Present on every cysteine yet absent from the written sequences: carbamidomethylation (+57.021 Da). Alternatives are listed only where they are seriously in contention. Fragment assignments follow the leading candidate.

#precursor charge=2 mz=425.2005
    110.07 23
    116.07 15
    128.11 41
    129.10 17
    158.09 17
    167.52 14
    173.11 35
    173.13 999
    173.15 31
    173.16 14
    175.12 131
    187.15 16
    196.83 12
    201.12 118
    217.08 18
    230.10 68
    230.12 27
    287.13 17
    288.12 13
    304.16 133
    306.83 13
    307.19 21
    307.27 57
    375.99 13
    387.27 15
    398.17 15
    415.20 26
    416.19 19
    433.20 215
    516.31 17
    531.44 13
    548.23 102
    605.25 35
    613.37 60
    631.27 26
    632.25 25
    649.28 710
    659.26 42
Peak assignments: [(175.12, "y(1) +R"), (304.16, "y(2) +E"), (433.20, "y(3) +E"), (548.23, "y(4) +D"), (649.28, "y(5) +T"), (201.12, "b(2) +SI"), (158.09, "y(1)-NH3"), (287.13, "y(2)-NH3"), (415.20, "y(3)-H2O"), (631.27, "y(5)-H2O"), (632.25, "y(5)-NH3"), (173.13, "a(2)"), (217.08, "TD internal")]
Leading candidate: SITDEER (confidence 0.99)
PTMs: none; Theoretical neutral mass: 848.3876 Da; Cleavages seen: 5 of 6; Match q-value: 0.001; Order not fixed by the main ion series: S1-I2

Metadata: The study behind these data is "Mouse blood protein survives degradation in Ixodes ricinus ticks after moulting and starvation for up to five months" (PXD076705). Sample organism: Ixodes ricinus. Conditions of this sample: material: whole tick protein extract (pooled ticks). Digestion of the proteins employed trypsin. Note that the data were acquired on Q Exactive HF with HCD fragmentation.